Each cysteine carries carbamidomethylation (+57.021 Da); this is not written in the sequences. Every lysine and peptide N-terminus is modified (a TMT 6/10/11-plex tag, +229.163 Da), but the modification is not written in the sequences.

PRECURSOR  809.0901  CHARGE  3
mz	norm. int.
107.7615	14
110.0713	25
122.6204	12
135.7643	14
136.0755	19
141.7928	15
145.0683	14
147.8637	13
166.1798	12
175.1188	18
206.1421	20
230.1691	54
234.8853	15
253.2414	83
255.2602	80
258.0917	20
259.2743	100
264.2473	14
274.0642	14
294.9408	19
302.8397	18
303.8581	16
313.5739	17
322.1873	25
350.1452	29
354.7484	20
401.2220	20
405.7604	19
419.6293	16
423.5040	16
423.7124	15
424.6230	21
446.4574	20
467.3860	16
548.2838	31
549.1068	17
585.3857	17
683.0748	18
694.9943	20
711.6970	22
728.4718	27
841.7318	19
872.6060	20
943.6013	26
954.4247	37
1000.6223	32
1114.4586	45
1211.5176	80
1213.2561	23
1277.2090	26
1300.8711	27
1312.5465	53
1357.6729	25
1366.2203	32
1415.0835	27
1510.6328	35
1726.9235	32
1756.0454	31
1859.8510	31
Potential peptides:
- KDIQGLTPCYNEPEFR (99%)
Share of listed intensity explained: 26%
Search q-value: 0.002
Neutral mass: 2424.248 Da
Order taken from the database: K1-Q4, Y10-E12, P13-E14
Assignments:
| m/z | ion |
|---|---|
| 136.0755 | imm Y |
| 175.1188 | y1 |
| 230.1691 | intact tag |
| 322.1873 | y2 |
| 548.2838 | y4 |
| 943.6013 | b4 |
| 954.4247 | y7 |
| 1000.6223 | b5 |
| 1114.4586 | y8 |
| 1211.5176 | y9 |
| 1312.5465 | y10 |

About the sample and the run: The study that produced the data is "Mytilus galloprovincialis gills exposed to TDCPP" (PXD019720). Origin (species): Mytilus galloprovincialis. Experimental condition: run type: fraction series; material: gills; mixed conditions: control, solvent control (acetone) and TDCPP 10 µg/L at 7 and 28 days; extract: high pH reversed-phase peptide fraction; fraction: fraction 5. Cleavage enzyme: trypsin. Spectra were acquired on LTQ Orbitrap Elite.